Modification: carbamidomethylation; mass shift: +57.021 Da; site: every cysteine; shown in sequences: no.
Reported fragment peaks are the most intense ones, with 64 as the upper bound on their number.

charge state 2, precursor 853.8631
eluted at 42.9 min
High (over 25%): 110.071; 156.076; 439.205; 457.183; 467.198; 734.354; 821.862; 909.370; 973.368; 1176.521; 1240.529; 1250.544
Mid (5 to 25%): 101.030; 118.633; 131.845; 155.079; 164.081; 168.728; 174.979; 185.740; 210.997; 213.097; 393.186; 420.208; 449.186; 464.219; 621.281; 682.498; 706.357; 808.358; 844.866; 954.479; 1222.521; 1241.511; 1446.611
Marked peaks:
- y1 +H, 156.076
- y2 +G, 213.097
- y4 +PM[Oxidation], 457.183
- y9, 973.368
- y12 +PGL, 1240.529
- b5, 467.198
- b7 +PG, 621.281
- b8 +L, 734.354
- b13, 1250.544
- y4-64, 393.186
- y9-64, 909.370
- y12-64, 1176.521
- b5-18, 449.186
- a5, 439.205
- a8, 706.357
- parent-64(2+), 821.862
- parent-18(2+), 844.866
- immonium H, 110.071
Candidate: ANSGHPGLPMGCAPM[Oxidation]GH
Assignment confidence: 0.80
Close rivals: ANSGHPGLPMGCAP[Oxidation]MGH [0.05]
Observed mass: 1705.712 Da

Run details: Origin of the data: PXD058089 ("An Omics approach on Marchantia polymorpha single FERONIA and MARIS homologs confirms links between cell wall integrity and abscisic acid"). The sample is from Marchantia polymorpha. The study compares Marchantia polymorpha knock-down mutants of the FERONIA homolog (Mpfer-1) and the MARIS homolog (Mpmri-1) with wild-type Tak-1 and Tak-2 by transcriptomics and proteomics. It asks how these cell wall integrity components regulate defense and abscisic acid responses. Experimental condition: run type: fraction series; material: thallus with rhizoids; pooled conditions: Tak-1, Tak-2, Mpfer-1, Mpmri-1; extract: strong cation exchange fractionation; fraction: SCX fraction 8. The digesting enzyme was trypsin. For these measurements the instrument was Q Exactive Plus and fragmentation was done by HCD.